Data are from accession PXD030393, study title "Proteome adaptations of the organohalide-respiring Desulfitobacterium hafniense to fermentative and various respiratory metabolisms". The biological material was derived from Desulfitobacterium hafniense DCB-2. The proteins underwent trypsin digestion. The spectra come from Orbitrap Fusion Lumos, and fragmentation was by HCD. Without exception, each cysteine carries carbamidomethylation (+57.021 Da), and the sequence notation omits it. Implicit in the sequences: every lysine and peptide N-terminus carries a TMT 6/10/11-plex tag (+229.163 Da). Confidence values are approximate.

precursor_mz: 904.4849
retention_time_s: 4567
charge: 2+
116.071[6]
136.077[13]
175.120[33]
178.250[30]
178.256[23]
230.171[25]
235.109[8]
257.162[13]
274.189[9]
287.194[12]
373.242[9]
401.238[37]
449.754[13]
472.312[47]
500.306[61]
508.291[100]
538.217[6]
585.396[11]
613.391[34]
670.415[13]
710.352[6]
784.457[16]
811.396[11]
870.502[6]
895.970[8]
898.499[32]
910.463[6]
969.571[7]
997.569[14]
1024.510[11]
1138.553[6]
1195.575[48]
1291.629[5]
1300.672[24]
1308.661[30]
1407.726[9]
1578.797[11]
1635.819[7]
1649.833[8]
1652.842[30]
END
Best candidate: GNVIGNNVTSDYAVR - 99%
Modified residues: only the fixed ones | Molecular formula: C74[13C]4H127N22[15N]O26 | Cleavages seen: 12 of 14 | Protein: Extracellular solute-binding protein family 5 (Dhaf_1271, B8G1B3) | Position in protein: 281-295 | Taxon: Desulfitobacterium hafniense | Residues the ladder does not order: S10-D11, Y12-A13
Peak assignments: Imm-Y at 136.077, y1 at 175.120, intact tag at 230.171, int(YA) at 235.109, y2-NH3 at 257.162, y2 at 274.189, b1 at 287.194, a2 at 373.242, b2 at 401.238, a3 at 472.312, b3 at 500.306, y4 at 508.291, a4 at 585.396, b4 at 613.391, b5 at 670.415, y6 at 710.352, b6 at 784.457, y7 at 811.396, a7 at 870.502, precursor-NH3^2+ at 895.970, b7 at 898.499, y8 at 910.463, a8 at 969.571, b8 at 997.569, y9 at 1024.510, y10 at 1138.553, y11 at 1195.575, y12-NH3 at 1291.629, b11 at 1300.672, y12 at 1308.661, y13 at 1407.726